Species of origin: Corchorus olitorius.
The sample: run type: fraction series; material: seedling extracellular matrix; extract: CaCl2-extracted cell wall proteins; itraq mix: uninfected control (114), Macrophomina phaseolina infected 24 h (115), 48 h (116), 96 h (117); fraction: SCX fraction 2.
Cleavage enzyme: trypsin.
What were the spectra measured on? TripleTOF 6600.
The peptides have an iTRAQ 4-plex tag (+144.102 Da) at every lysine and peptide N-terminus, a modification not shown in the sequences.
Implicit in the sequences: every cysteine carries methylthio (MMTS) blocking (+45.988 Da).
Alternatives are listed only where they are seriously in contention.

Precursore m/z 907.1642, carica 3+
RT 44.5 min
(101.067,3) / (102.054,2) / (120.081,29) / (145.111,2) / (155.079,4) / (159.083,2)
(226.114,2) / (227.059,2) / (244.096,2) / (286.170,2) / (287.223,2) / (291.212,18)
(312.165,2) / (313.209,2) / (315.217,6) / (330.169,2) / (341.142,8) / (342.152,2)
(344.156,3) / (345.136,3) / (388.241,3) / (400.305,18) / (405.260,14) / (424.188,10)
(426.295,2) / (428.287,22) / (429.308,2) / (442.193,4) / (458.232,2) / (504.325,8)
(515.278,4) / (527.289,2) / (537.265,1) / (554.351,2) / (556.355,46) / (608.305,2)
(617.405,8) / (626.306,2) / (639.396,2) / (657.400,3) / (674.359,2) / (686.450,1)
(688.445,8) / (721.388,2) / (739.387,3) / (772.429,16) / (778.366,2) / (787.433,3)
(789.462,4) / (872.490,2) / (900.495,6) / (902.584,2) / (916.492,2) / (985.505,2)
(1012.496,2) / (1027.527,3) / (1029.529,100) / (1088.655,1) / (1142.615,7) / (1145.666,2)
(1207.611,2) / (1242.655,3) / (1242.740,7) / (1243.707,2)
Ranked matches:
1) GLLQTDQELFSTPGADTIALVNK: near certain
Modified residues: only the fixed ones | Formula: C115[13C]6H199N29[15N]2O39 | Calculated monoisotopic mass: 2718.4683 Da | Precursor error: +0.9 ppm | Share of listed intensity explained: 72% | Bonds covered: 16 of 22 | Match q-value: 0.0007 | Neutral mass: 2718.471 Da | Stretches of unproven order: G1-L2, L3-Q4, F10-T12, A15-D16, T17-I18
Ions assigned: 1029.529 [b8], 556.355 [b4], 120.081 [F immonium], 291.212 [y1], 400.305 [a3], 772.429 [b6], 405.260 [y2], 688.445 [y5], 504.325 [y3], 617.405 [y4], 1142.615 [b9], 1242.740 [y11], 900.495 [b7], 315.217 [b2], 442.193 [int(PGADT)], 657.400 [b5], 102.054 [E immonium], 639.396 [b5-H2O], 1145.666 [y10], 287.223 [a2], 872.490 [a7], 902.584 [y7], 1012.496 [b8-NH3], 1088.655 [y9]